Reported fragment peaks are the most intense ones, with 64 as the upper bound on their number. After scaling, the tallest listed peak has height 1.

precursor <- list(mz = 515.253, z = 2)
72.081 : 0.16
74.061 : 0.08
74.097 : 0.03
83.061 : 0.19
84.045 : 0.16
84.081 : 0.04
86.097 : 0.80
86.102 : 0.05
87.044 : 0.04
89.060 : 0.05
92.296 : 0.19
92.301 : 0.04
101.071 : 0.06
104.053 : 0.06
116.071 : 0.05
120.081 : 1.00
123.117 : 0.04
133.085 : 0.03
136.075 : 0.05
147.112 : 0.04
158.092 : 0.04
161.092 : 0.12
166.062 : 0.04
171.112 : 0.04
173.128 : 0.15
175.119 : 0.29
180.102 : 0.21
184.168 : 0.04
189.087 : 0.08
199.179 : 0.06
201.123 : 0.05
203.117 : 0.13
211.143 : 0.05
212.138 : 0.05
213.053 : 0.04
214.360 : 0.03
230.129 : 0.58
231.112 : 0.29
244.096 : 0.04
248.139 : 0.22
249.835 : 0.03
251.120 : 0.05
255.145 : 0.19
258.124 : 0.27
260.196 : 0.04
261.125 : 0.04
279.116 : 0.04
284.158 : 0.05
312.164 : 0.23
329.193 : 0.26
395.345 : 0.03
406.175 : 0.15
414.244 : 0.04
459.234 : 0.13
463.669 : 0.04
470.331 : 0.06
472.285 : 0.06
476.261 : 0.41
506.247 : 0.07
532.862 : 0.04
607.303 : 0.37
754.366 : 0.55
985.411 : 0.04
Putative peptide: QFFMFGPR
Chance of being right: 99%
PTMs: none
Formula: C50H68N12O10S
Calculated mass: 1028.4902 Da
Share of listed intensity explained: 51%
Cleavages seen: 5 of 7
Residues whose order the peaks leave open: Q1-F2, G6-P7
Peak labels: 84.045 (imm Q-NH3), 101.071 (a1), 104.053 (imm M), 120.081 (imm F), 158.092 (y1-NH3), 175.119 (y1), 248.139 (a2), 251.120 (internal FM-CO), 255.145 (y2-NH3), 258.124 (b2-H2O), 279.116 (internal FM), 312.164 (y3-NH3), 329.193 (y3), 406.175 (b3-NH3), 459.234 (y4-NH3), 476.261 (y4), 506.247 (precursor-H2O++), 607.303 (y5), 754.366 (y6)

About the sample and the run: Protease: trypsin. Fragmentation was done with HCD.